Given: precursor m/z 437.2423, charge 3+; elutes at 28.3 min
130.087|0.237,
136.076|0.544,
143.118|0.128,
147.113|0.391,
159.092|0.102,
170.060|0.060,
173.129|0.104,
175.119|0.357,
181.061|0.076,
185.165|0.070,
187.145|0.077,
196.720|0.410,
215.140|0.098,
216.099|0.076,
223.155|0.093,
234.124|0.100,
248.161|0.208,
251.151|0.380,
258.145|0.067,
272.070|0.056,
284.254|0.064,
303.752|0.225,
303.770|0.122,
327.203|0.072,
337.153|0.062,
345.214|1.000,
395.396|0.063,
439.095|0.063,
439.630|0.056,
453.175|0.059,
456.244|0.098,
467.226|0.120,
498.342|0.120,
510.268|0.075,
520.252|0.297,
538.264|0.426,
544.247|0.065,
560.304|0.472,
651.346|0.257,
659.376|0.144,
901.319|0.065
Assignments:
ion	m/z
y1 +K	147.113
y2 +T	248.161
y3 +P	345.214
y5 +SQ	560.304
y6 +V	659.376
b2 +LH	251.151
b4 +TD	467.226
b5 +A	538.264
b6 +L	651.346
y1-NH3	130.087
y3-H2O	327.203
y4-NH3	456.244
b5-H2O	520.252
a2	223.155
a5	510.268
internal SQ	216.099
Call: LHTDALVSQPTK
Confidence: high
Modified residues: none
Elemental formula: C57H96N16O19
Matched intensity: 58%
Bonds covered: 8 of 11
Taxon: Equus caballus
Precursor neutral mass: 1308.705 Da

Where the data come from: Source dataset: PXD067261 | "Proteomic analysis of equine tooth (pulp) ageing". The sample originates from Equus caballus. Sample conditions: material: dental pulp of cheek tooth; extract: guanidine hydrochloride extract. The protein sample was treated with trypsin for digestion. Measured on Q Exactive HF.